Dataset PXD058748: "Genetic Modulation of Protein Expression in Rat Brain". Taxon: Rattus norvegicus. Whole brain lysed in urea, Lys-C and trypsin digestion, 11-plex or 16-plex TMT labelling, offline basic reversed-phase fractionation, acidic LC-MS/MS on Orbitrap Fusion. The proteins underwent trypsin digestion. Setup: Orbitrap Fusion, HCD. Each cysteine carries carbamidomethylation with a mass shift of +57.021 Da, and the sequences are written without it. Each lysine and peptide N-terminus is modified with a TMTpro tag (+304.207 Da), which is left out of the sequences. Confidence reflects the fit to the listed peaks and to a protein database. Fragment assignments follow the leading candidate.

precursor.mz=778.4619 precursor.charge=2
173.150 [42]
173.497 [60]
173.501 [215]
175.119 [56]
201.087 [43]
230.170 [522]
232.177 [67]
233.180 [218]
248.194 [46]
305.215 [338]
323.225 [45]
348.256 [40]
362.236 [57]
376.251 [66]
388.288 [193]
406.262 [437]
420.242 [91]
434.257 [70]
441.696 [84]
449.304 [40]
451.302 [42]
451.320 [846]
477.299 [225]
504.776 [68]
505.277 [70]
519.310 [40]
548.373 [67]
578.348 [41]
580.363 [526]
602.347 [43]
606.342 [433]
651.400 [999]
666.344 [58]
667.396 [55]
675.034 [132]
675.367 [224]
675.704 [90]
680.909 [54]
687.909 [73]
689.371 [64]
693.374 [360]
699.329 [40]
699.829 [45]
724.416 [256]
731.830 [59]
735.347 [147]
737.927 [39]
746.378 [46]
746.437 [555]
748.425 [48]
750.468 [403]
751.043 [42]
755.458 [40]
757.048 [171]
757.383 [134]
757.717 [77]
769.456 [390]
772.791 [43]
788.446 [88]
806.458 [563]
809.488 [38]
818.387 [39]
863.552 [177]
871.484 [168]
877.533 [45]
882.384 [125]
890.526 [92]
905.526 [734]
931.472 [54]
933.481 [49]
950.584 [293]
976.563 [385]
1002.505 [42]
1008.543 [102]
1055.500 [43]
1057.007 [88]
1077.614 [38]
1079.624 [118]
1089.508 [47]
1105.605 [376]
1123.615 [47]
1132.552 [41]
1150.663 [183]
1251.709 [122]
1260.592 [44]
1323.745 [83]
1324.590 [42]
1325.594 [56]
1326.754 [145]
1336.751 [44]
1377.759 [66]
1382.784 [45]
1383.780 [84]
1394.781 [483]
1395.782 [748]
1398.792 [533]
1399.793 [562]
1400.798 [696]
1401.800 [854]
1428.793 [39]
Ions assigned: 651.400 y3; 451.320 y1; 905.526 b6; 806.458 b5; 580.363 y2; 406.262 b1; 750.468 y4; 769.456 p-H2O²⁺; 976.563 b7; 1105.605 b8; 305.215 cleaved tag; 477.299 b2; 1150.663 y8; 1079.624 y7; 788.446 b5-H2O; 877.533 a6; 449.304 a2; 1077.614 a8
Candidate peptides:
- TALDTVAEK | 0.65
- TALDTVEAK | 0.10
- none of these | 0.25